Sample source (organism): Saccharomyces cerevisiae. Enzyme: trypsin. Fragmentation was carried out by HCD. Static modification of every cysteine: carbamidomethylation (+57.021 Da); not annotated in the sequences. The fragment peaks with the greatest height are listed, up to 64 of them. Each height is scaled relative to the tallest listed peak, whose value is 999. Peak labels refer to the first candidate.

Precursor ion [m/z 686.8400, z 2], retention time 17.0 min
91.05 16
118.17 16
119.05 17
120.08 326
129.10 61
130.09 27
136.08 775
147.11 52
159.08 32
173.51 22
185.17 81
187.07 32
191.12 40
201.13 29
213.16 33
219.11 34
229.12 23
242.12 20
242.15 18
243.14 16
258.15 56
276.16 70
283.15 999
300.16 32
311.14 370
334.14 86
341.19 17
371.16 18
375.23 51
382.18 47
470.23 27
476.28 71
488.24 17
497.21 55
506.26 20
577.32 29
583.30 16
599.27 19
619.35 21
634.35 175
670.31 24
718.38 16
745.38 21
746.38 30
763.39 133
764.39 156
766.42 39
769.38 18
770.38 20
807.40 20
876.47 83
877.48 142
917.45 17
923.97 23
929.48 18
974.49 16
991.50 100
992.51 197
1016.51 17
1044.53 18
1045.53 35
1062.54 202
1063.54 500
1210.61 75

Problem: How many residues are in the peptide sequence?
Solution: 12 residues.

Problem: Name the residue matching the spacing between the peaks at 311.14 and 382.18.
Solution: The two peaks differ by 71.04; this matches alanine (A), residue mass 71.04.

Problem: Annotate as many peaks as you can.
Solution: Imm-F 120.08, y1-H2O 129.10, y1-NH3 130.09, Imm-Y 136.08, y1 147.11, internal GT 159.08, internal AD 187.07, internal FA-CO 191.12, internal TV 201.13, internal FA 219.11, internal DL 229.12, internal LE 243.14, y2-H2O 258.15, y2 276.16, a2 283.15, internal ADL 300.16, b2 311.14, internal FAD 334.14, y3 375.23, b3 382.18, y4 476.28, b4 497.21, y5 577.32, y6 634.35, y7-H2O 745.38, y7 763.39, y8 876.47, y9 991.50, y10-H2O 1044.53, y10 1062.54

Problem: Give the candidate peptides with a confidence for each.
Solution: YFADLEGTTVEK [99%]

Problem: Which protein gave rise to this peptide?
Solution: ATP phosphoribosyltransferase (HIS1, P00498), residues 133 to 144.

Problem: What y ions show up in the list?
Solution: y1, y2, y3, y4, y5, y6, y7, y8, y9 and y10.

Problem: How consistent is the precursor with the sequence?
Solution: Referenced to the computed m/z of 686.8352, the error is +7.0 ppm.